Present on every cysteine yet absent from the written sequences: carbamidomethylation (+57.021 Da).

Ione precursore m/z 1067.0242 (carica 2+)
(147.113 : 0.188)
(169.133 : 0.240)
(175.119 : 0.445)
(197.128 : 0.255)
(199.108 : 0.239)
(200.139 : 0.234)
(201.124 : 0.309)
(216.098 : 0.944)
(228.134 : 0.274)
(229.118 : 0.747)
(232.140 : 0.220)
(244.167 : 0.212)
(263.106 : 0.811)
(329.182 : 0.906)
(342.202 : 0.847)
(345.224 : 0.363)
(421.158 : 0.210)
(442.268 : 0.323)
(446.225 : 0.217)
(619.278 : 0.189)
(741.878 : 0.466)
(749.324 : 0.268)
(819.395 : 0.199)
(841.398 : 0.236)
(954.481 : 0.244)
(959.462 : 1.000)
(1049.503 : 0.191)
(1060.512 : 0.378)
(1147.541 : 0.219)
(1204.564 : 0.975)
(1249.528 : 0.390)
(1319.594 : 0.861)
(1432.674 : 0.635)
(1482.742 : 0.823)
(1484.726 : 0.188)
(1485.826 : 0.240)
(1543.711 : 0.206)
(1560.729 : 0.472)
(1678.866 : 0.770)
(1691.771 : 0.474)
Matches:
- TNILMQLDGSTPICEDIGR (very strong)
PTMs: only the fixed ones
Chemical formula: C88H149N25O32S2
Theoretical neutral mass: 2132.0242 Da
Bond coverage: 14 of 18
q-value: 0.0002
Stretches of unproven order: T1-N2, P12-I13, C14-D16
Peak identities:
y1 +R 175.12
y2 +G 232.14
y3 +I 345.22
y6 +CED 749.32
y8 +PI 959.46
y9 +T 1060.51
y10 +S 1147.54
y11 +G 1204.56
y12 +D 1319.59
y13 +L 1432.67
y14 +Q 1560.73
y15 +M 1691.77
b2 +TN 216.10
b3 +I 329.18
b4 +L 442.27
y14-NH3 1543.71
TP internal 199.11
NI-CO internal 200.14
LD-CO internal 201.12
NI internal 228.13
LD internal 229.12

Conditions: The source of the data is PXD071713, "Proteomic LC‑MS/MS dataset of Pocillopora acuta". Organism of origin: Pocillopora acuta. Recorded for this sample: material: whole larvae (pool of 10); time: stage 4 settler. Enzyme used for proteolysis: trypsin. The instrument was Q Exactive HF, and the fragmentation method was HCD.